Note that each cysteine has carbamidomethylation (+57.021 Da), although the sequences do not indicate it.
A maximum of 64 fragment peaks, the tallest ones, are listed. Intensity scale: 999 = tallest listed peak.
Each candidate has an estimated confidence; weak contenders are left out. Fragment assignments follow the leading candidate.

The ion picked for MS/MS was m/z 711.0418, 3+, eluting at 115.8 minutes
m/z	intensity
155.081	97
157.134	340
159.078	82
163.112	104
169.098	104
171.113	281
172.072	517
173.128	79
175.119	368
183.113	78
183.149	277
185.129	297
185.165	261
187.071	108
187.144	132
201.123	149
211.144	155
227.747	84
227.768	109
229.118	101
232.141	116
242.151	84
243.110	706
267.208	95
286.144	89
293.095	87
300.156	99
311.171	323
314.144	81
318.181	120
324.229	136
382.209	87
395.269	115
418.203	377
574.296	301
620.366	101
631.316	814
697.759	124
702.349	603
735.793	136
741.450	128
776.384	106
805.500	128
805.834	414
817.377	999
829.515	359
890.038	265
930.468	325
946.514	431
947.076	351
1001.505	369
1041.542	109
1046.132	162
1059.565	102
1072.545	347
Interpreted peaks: 817.377 = y9; 631.316 = y7; 702.349 = y8; 418.203 = y4; 1001.505 = y11; 175.119 = y1; 1072.545 = y12; 157.134 = internal-AI-28; 930.468 = y10; 574.296 = y6; 185.129 = internal-AI; 171.113 = b2; 201.123 = internal-LS; 318.181 = b3; 232.141 = y2; 1041.542 = b10-18; 187.071 = internal-DA; 1059.565 = b10; 229.118 = internal-DL; 300.156 = internal-AID; 159.078 = internal-DA-28; 173.128 = internal-LS-28; 183.113 = internal-LS-18
Interpretation: VAFLSDLEAIAAIDAGGVGEGR (confidence 99%)
PTMs: none
Explained intensity: 51%
Cleavages seen: 12 of 21
Precursor neutral mass: 2130.104 Da
Residues the ladder does not order: V1-A2, L4-I10, G17-V18, G19-E20

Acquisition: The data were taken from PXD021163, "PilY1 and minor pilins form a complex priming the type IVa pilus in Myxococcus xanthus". Sample from Myxococcus xanthus DK 1622. Sample details: strain: DK1622 derivative. The digestion used trypsin. Recorded on Q Exactive.